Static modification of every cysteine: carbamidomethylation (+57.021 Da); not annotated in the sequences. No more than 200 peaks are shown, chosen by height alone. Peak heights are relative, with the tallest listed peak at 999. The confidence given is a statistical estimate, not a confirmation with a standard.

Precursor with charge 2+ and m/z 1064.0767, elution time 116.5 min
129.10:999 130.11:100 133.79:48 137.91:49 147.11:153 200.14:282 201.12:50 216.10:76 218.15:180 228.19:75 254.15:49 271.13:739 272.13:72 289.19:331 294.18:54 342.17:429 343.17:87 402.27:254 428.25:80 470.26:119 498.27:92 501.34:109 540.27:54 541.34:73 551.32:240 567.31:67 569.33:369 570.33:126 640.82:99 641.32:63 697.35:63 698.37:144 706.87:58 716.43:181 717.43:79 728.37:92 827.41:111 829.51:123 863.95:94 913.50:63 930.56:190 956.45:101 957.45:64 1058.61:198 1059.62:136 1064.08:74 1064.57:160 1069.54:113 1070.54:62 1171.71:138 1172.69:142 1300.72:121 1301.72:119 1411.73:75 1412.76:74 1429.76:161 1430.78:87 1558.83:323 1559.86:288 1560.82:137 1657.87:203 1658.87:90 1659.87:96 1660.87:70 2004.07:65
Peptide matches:
  (fo)-ELAKVEEEIQTLSQVLAAK 90%
Chemical formula: C93H159N23O33; Calculated monoisotopic mass: 2126.1471 Da; Precursor error: -3.9 ppm; Explained intensity: 83%; Bond coverage: 16 of 18; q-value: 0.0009; From protein: Tumor protein D52 (TPD52, P55327); Protein positions: 82-100; Observed mass: 2126.139 Da; Residues whose order the peaks leave open: E1-L2, S13-Q14
Interpreted peaks: y(1)-H2O = 129.10; y(1)-H2O M+1 = 130.11; y(1) = 147.11; y(2)-H2O = 200.14; y(2)-NH3 = 201.12; int. SQ = 216.10; y(2) = 218.15; b(2) = 271.13; b(2) M+1 = 272.13; y(3) = 289.19; b(3) = 342.17; b(3) M+1 = 343.17; y(4) = 402.27; int. AKVE = 428.25; b(4) = 470.26; y(5) = 501.34; a(5) = 541.34; b(5)-H2O = 551.32; b(5) = 569.33; b(11)-H2O²⁺ = 640.82; b(11)-H2O²⁺ M+1 = 641.32; b(12)-H2O²⁺ = 697.35; b(6) = 698.37; y(7) = 716.43; y(7) M+1 = 717.43; b(7) = 827.41; y(8) = 829.51; y(9) = 930.56; b(8) = 956.45; b(8) M+1 = 957.45; y(10) = 1058.61; y(10) M+1 = 1059.62; precursor²⁺ = 1064.08; b(9) = 1069.54; b(9) M+1 = 1070.54; y(11) = 1171.71; y(12) = 1300.72; y(12) M+1 = 1301.72; b(12) = 1411.73; y(13)-NH3 = 1412.76; y(13) = 1429.76; y(13) M+1 = 1430.78; y(14) = 1558.83; y(15) = 1657.87; y(15) M+1 = 1658.87; y(15) M+2 = 1659.87; y(15) M+3 = 1660.87

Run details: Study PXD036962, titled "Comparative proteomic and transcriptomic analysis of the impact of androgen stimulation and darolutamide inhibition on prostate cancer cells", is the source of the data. Sample origin: Homo sapiens. Sample details: strain: VCaP; material: prostate cancer cell line. The digestion used trypsin. Fragmentation was carried out by HCD, with Q Exactive Plus as the instrument.